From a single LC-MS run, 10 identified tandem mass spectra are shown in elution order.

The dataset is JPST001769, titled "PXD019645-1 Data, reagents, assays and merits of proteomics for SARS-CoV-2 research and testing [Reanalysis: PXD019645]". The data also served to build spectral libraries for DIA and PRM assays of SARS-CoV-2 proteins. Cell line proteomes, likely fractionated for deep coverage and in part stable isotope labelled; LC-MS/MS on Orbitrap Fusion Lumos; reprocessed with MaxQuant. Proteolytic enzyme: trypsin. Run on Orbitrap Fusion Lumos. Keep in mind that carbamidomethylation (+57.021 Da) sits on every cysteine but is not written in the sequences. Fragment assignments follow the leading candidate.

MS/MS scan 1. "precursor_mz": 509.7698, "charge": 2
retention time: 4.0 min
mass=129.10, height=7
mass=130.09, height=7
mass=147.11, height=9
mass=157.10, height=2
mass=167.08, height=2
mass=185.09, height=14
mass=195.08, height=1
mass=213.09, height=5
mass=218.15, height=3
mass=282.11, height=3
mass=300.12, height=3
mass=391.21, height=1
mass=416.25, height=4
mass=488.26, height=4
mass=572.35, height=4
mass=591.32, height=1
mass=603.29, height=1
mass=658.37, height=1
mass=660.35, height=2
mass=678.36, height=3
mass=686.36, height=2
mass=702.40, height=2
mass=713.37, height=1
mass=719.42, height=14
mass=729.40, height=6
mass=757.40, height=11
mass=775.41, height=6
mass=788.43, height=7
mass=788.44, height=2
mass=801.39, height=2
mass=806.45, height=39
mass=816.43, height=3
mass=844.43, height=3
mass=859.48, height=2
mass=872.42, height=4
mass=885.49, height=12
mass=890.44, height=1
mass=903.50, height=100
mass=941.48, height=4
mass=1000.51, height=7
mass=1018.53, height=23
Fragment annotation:
- 129.10: y1-H2O
- 130.09: y1-NH3
- 147.11: y1
- 185.09: a2
- 195.08: b2-H2O
- 213.09: b2
- 218.15: y2
- 282.11: b3-H2O
- 300.12: b3
- 391.21: int SFR
- 416.25: y4
- 488.26: int PSFR
- 572.35: y5
- 603.29: b5
- 686.36: int PSFRPT
- 702.40: y6-NH3
- 719.42: y6
- 788.44: y7-H2O
- 801.39: b7
- 806.45: y7
- 844.43: a8
- 872.42: b8
- 885.49: y8-H2O
- 903.50: y8
- 1018.53: parent
Candidate: DPSFRPTAK [0.99]
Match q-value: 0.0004
Neutral mass: 1017.525 Da
Order taken from the database: P6-T7

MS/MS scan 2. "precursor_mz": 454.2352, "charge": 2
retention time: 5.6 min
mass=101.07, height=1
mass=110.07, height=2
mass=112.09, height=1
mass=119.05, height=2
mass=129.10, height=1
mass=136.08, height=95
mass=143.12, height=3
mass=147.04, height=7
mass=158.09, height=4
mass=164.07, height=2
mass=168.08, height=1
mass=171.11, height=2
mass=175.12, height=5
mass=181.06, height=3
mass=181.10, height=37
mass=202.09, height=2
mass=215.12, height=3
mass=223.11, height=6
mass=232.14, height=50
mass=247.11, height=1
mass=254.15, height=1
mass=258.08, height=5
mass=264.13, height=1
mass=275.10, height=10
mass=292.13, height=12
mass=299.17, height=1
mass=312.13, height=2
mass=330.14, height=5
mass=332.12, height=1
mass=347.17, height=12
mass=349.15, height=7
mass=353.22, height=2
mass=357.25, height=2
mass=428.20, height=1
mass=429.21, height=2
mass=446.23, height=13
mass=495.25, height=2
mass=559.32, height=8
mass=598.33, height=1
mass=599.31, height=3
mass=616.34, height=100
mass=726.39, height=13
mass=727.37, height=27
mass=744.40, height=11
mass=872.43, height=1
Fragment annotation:
- 101.07: imm Q
- 112.09: imm R-NH3
- 136.08: imm Y
- 143.12: int GL-CO
- 158.09: y1-NH3
- 171.11: int GL
- 175.12: y1
- 215.12: y2-NH3
- 232.14: y2
- 264.13: a2
- 275.10: b2-NH3
- 292.13: b2
- 299.17: int QGL
- 330.14: y3-NH3
- 332.12: b3-NH3
- 347.17: y3
- 349.15: b3
- 429.21: y4-NH3
- 446.23: y4
- 559.32: y5
- 598.33: y6-H2O
- 599.31: y6-NH3
- 616.34: y6
- 726.39: y7-H2O
- 727.37: y7-NH3
- 744.40: y7
Candidate: YQGLVDGR [0.99]
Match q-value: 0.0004
Neutral mass: 906.456 Da
Order taken from the database: none

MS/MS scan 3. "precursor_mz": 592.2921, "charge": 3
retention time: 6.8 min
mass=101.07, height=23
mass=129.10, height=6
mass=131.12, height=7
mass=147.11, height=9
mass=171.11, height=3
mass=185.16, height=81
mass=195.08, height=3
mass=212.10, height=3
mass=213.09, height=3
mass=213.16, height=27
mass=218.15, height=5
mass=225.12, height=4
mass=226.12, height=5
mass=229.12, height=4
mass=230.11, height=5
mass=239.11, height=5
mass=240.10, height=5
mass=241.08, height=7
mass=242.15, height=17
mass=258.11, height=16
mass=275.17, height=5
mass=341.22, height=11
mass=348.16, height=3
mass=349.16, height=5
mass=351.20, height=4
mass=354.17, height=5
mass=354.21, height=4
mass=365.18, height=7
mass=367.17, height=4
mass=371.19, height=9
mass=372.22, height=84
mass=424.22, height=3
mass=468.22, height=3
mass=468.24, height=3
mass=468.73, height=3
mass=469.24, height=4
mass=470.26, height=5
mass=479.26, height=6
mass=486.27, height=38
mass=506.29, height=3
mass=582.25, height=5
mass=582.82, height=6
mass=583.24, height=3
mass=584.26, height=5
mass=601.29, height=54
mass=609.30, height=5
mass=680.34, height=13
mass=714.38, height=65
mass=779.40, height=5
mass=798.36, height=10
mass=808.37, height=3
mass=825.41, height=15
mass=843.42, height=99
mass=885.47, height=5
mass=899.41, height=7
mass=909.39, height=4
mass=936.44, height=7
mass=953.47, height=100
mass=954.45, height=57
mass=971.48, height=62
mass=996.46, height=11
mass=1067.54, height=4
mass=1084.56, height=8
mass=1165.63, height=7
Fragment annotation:
- 101.07: imm Q
- 129.10: y1-H2O
- 147.11: y1
- 239.11: b2
- 349.16: b3-H2O
- 351.20: y3
- 367.17: b3
- 609.30: b5
- 680.34: b6
- 779.40: b7
- 798.36: y8
- 899.41: y9
- 996.46: y10
Candidate: THQIEAVPTSSASDGFK [0.90]
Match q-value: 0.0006
Neutral mass: 1773.854 Da
Order taken from the database: T1-H2, I4-E5, S10-D14, G15-F16

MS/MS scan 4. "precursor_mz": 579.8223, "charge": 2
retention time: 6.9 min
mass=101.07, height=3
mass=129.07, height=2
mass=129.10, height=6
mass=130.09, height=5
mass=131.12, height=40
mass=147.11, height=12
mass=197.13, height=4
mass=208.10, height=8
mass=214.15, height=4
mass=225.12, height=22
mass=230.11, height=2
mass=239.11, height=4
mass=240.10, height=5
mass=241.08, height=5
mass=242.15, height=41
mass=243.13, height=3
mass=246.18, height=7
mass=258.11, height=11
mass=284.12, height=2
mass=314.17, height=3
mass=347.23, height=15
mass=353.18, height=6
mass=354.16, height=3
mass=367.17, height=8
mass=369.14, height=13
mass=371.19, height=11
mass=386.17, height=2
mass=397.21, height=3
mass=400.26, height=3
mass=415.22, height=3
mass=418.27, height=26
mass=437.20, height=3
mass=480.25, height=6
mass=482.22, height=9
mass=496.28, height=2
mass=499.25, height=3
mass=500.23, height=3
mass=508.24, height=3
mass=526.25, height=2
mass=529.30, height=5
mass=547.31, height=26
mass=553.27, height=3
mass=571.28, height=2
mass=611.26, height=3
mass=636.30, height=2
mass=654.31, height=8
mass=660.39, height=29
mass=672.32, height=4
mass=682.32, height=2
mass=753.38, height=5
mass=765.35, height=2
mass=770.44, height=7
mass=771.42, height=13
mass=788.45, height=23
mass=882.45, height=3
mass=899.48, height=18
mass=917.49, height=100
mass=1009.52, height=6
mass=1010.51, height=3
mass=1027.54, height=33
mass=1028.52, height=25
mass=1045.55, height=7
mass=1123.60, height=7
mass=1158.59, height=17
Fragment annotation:
- 101.07: imm Q
- 129.10: y1-H2O
- 130.09: y1-NH3
- 147.11: y1
- 214.15: a2
- 225.12: b2-NH3
- 230.11: int QE-CO
- 240.10: int QE-H2O
- 242.15: b2
- 246.18: y2
- 258.11: int QE
- 314.17: int LEA
- 347.23: y3
- 353.18: b3-H2O
- 354.16: b3-NH3
- 371.19: b3
- 386.17: int QEQ
- 400.26: y4-H2O
- 415.22: int LEAT
- 418.27: y4
- 482.22: b4-NH3
- 499.25: b4
- 500.23: int EQLE
- 529.30: y5-H2O
- 547.31: y5
- 660.39: y6
- 770.44: y7-H2O
- 771.42: y7-NH3
- 788.45: y7
- 899.48: y8-H2O
- 917.49: y8
- 1027.54: y9-H2O
- 1028.52: y9-NH3
- 1045.55: y9
Candidate: LQEQLEATVK [0.99]
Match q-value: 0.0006
Neutral mass: 1157.630 Da
Order taken from the database: none

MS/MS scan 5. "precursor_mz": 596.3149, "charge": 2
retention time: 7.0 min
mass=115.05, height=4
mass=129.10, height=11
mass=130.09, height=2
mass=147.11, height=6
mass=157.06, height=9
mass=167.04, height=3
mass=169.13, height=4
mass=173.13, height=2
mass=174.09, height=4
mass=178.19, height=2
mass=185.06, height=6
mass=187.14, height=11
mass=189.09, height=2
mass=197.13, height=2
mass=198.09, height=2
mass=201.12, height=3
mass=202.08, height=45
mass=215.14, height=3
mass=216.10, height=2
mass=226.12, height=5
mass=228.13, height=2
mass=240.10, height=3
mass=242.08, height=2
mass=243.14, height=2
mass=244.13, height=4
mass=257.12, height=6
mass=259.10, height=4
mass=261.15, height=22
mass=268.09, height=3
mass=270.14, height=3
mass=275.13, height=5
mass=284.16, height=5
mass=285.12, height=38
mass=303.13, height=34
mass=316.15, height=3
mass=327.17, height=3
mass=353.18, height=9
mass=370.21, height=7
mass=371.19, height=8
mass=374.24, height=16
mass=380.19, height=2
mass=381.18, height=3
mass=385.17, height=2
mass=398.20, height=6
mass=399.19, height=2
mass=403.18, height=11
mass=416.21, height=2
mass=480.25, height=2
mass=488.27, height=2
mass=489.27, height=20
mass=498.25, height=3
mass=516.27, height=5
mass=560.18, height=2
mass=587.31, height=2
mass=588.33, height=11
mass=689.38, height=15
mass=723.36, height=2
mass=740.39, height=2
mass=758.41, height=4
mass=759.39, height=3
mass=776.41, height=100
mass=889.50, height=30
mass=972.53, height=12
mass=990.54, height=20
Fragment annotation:
- 129.10: y1-H2O
- 130.09: y1-NH3
- 147.11: y1
- 173.13: int IS-CO
- 174.09: a2
- 185.06: b2-NH3
- 187.14: int TI-CO
- 189.09: int ST
- 197.13: int TI-H2O
- 198.09: int NT-H2O
- 201.12: int IS
- 202.08: b2
- 215.14: int TI
- 216.10: int NT
- 228.13: int LN
- 243.14: y2-H2O
- 244.13: y2-NH3
- 261.15: y2
- 275.13: a3
- 285.12: b3-H2O
- 303.13: b3
- 316.15: int TVD
- 374.24: y3
- 380.19: y7-NH3^2
- 398.20: b4-H2O
- 403.18: int STVD
- 416.21: b4
- 489.27: y4
- 587.31: parent-H2O^2
- 588.33: y5
- 689.38: y6
- 758.41: y7-H2O
- 759.39: y7-NH3
- 776.41: y7
- 889.50: y8
- 972.53: y9-H2O
- 990.54: y9
Candidate: SNTISTVDLNK [0.99]
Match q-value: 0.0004
Neutral mass: 1190.615 Da
Order taken from the database: S1-N2

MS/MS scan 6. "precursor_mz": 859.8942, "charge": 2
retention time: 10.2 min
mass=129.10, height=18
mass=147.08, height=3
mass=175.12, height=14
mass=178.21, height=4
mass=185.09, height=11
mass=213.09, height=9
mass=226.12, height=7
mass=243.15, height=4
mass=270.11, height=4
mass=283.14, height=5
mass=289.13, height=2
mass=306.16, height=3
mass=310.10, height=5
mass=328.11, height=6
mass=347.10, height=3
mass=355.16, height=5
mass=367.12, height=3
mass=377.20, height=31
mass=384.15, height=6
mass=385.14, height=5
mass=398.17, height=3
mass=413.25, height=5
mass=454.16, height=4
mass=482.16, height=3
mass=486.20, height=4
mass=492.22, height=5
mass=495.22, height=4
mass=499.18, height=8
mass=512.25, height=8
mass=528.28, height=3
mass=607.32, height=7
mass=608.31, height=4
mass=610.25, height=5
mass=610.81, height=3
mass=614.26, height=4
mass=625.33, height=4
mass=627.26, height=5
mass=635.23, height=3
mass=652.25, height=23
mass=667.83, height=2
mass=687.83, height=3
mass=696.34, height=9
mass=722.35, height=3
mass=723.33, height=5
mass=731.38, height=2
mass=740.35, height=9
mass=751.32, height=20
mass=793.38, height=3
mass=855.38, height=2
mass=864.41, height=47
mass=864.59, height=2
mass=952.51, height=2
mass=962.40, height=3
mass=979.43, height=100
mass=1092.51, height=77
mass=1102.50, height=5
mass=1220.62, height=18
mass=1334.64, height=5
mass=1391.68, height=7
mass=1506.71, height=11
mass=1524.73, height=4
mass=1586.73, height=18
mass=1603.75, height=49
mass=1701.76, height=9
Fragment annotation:
- 175.12: y1
- 185.09: a2
- 213.09: b2
- 243.15: int NK
- 270.11: int PDG
- 289.13: y2-NH3
- 306.16: y2
- 310.10: b3-H2O
- 328.11: b3
- 367.12: b4-H2O
- 377.20: y3
- 384.15: int PDGN
- 385.14: b4
- 413.25: int GNKI
- 482.16: b5-NH3
- 492.22: y4
- 499.18: b5
- 512.25: int PDGNK
- 610.25: b6-NH3
- 610.81: y10^2
- 625.33: int PDGNKI
- 627.26: b6
- 635.23: y5-NH3
- 652.25: y5
- 667.83: y11^2
- 687.83: y12-NH3^2
- 696.34: y12^2
- 722.35: b7-H2O
- 723.33: b7-NH3
- 740.35: b7
- 751.32: y6
- 793.38: y14-H2O^2
- 855.38: b8
- 864.41: y7
- 962.40: y8-NH3
- 979.43: y8
- 1092.51: y9
- 1220.62: y10
- 1334.64: y11
- 1391.68: y12
- 1506.71: y13
- 1586.73: y14-NH3
- 1603.75: y14
Candidate: DPDGNKIDLVCDAMR [0.99]
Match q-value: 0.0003
Neutral mass: 1717.774 Da
Order taken from the database: none

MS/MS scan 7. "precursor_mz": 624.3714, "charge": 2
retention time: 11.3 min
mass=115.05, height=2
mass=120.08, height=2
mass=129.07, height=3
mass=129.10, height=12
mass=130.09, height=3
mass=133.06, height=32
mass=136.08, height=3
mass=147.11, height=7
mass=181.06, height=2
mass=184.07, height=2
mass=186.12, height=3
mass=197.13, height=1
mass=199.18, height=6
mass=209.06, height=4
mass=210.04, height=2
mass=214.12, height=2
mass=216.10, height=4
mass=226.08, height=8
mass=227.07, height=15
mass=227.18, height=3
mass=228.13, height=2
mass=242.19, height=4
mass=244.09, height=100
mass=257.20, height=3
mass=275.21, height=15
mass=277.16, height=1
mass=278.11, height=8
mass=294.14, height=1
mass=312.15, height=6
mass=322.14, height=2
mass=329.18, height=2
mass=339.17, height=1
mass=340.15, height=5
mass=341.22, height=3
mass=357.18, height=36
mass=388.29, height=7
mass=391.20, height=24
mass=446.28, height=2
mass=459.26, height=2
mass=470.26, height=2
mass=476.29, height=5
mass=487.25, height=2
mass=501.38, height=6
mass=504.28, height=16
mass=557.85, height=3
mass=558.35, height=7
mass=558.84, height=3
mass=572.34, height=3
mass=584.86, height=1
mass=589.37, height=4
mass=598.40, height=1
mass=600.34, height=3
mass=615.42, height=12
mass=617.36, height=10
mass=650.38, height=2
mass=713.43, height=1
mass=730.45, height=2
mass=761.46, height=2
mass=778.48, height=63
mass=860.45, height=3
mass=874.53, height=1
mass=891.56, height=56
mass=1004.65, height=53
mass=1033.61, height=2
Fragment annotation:
- 120.08: imm F
- 129.10: y1-H2O
- 130.09: y1-NH3
- 147.11: y1
- 242.19: b2
- 257.20: y2-H2O
- 275.21: y2
- 487.25: y4-NH3
- 504.28: y4
- 600.34: y5-NH3
- 617.36: y5
- 713.43: y6-NH3
- 730.45: y6
Candidate: KLFEILNDKK [0.90]
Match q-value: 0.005
Neutral mass: 1246.728 Da
Order taken from the database: K1-L2, F3-E4, N7-D8

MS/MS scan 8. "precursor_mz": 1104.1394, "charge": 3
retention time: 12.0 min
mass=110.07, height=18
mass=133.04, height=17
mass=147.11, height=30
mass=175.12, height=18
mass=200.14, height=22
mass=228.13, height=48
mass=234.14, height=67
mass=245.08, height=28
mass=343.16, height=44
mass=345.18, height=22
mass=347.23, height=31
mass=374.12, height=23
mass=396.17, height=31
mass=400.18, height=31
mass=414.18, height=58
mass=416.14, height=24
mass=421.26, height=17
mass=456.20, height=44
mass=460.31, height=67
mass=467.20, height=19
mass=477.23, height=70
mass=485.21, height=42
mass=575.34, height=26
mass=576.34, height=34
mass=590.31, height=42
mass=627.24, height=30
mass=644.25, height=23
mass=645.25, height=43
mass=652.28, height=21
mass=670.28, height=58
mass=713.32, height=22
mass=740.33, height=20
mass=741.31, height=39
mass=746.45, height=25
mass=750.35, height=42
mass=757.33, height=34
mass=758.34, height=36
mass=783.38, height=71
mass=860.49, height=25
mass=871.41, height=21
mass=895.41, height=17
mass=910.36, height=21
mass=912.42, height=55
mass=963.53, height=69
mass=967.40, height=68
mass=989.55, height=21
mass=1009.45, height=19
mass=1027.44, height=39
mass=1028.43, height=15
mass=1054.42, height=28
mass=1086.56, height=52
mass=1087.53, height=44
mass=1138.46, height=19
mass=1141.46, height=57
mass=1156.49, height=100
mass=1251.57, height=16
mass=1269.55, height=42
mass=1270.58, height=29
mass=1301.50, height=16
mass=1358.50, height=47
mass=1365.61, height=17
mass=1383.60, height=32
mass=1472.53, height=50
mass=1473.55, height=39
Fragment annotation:
- 110.07: imm H
- 133.04: imm C(cam)
- 147.11: y1
- 200.14: int LN-CO
- 228.13: int LN
- 234.14: y2
- 245.08: int ED
- 343.16: int LND
- 345.18: y3-H2O
- 374.12: int EDE
- 396.17: b3-H2O
- 400.18: int DING
- 414.18: b3
- 467.20: b4-H2O
- 477.23: y4
- 485.21: b4
- 590.31: y5
- 652.28: b6-H2O
- 670.28: b6
- 740.33: b13-NH3^2
- 750.35: y6
- 783.38: b7
- 895.41: b8-NH3
- 910.36: y7
- 912.42: b8
- 967.40: y8
- 1009.45: b9-H2O
- 1027.44: b9
- 1054.42: y9
- 1138.46: b10-H2O
- 1141.46: y10
- 1156.49: b10
- 1251.57: b11-H2O
- 1269.55: b11
- 1301.50: y11
- 1358.50: y12
- 1365.61: b12-H2O
- 1383.60: b12
Candidate: EFHAGQIEDELNLNDINGCSSGCCLNESK [0.99]
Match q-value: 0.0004
Neutral mass: 3309.396 Da
Order taken from the database: E1-H3, G5-Q6, L13-N17, N26-E27

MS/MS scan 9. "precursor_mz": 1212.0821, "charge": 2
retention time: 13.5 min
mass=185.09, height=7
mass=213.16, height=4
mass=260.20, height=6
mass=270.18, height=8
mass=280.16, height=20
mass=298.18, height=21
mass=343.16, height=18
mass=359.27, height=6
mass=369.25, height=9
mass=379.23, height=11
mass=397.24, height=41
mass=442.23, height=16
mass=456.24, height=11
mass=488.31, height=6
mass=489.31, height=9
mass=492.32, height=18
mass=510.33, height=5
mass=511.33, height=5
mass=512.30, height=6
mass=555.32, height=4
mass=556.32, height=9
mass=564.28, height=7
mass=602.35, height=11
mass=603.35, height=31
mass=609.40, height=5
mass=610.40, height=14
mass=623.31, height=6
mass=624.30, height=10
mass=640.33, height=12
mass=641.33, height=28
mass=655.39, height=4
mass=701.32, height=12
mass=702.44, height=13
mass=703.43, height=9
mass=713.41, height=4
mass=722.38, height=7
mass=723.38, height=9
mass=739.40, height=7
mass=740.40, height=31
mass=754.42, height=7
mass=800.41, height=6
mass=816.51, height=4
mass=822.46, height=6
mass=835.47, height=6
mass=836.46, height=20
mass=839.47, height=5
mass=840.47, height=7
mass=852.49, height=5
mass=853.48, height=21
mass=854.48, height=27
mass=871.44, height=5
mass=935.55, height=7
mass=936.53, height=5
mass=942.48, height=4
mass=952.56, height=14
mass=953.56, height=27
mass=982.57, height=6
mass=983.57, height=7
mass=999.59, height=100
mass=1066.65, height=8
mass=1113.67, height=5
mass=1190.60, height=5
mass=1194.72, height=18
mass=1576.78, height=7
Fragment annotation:
- 564.28: y5
- 722.38: y14-H2O^2
- 800.41: y7
- 871.44: y8
- 942.48: y9
- 1190.60: y11
- 1576.78: y15
Candidate: ALSGMCNIDTGLTFAAVHCLSGK [0.90]
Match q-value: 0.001
Neutral mass: 2422.150 Da
Order taken from the database: A1-I8, D9-L12, T13-F14, V17-H18, C19-K23

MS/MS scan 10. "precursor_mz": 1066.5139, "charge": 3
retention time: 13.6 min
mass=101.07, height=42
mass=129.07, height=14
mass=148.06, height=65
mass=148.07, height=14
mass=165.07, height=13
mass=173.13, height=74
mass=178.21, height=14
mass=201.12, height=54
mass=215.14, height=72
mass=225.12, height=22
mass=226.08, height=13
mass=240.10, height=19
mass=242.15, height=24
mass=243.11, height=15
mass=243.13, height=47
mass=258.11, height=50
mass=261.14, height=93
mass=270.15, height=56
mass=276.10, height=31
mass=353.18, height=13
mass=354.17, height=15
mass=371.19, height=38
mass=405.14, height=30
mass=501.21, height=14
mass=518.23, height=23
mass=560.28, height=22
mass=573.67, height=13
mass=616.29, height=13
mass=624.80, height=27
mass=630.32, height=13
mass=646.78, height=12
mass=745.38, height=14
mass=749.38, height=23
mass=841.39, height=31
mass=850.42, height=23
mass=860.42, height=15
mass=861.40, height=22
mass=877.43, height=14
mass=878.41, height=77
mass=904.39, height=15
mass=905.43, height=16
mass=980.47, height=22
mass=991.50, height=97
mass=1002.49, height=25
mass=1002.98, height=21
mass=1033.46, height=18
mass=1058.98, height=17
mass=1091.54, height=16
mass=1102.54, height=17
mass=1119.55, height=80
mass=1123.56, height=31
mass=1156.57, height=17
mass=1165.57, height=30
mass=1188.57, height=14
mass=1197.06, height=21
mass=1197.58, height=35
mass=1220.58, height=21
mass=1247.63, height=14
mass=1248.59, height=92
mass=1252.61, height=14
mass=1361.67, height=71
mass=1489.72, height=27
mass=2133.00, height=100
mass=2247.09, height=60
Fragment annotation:
- 101.07: imm Q
- 148.06: y1
- 173.13: int LS-CO
- 201.12: int LS
- 215.14: a2
- 225.12: b2-H2O
- 240.10: int EQ-H2O
- 242.15: int LQ
- 243.11: int QN
- 243.13: b2
- 258.11: int EQ
- 261.14: y2
- 276.10: int M[Oxidation]Q
- 353.18: b3-H2O
- 354.17: b3-NH3
- 371.19: b3
- 405.14: int M[Oxidation]QE
- 518.23: int ELM[Oxidation]Q
- 560.28: b9^2
- 616.29: b10-NH3^2
- 624.80: b10^2
- 745.38: b12^2
- 860.42: b7-H2O
- 861.40: b7-NH3
- 878.41: b7
- 991.50: b8
- 1002.49: b16^2
- 1102.54: b9-NH3
- 1119.55: b9
- 1123.56: b18^2
- 1188.57: b19-NH3^2
- 1197.06: b19^2
- 1220.58: y20-NH3^2
- 1248.59: b10
- 1252.61: b20-NH3^2
- 1361.67: b11
- 1489.72: b12
- 2133.00: b17
Candidate: LEQNQQHLQELQQEKEELM[Oxidation]QELSSLE [0.99]
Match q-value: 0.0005
Neutral mass: 3196.520 Da
Order taken from the database: L1-E2, N4-H7, Q13-E16, Q20-S24